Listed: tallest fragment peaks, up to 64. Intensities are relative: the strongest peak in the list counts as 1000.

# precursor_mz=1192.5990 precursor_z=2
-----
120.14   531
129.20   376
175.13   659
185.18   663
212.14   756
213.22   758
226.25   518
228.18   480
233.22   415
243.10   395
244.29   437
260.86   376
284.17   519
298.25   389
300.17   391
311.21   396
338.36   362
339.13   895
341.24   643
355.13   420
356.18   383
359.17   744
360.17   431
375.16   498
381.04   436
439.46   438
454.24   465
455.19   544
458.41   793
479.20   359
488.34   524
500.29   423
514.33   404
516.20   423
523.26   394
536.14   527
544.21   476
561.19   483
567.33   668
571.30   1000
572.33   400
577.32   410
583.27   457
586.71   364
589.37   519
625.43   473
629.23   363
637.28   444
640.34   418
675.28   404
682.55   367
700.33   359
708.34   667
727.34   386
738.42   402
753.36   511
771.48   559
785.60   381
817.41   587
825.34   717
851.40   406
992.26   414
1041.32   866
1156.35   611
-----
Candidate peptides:
- VIFGATVTVLNLDTDEEQTYR [very high]
Modified residues: none
Cleavages seen: 8 of 20
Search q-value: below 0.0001
Precursor neutral mass: 2383.183 Da
Order taken from the database: V1-I2, F3-A5, V7-L12, T14-D15, Q18-Y20
Marked peaks: y(1) (175.13), y(4) (567.33), y(6) (825.34), y(8) (1041.32), y(9) (1156.35), b(2) (213.22), b(5) (488.34), b(6) (589.37), b(6)-H2O (571.30), b(8)-H2O (771.48), a(2) (185.18), imm(F) (120.14), b(6)-H2O iso1 (572.33)

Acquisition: Experimental condition: organism: Salmonella enterica serovar Typhimurium; material: cells; medium: M9CA medium with glucose. The protease used was trypsin. The mass spectrometer used for acquisition was Orbitrap Fusion Lumos. Fragment m/z values are accurate only to about 0.5.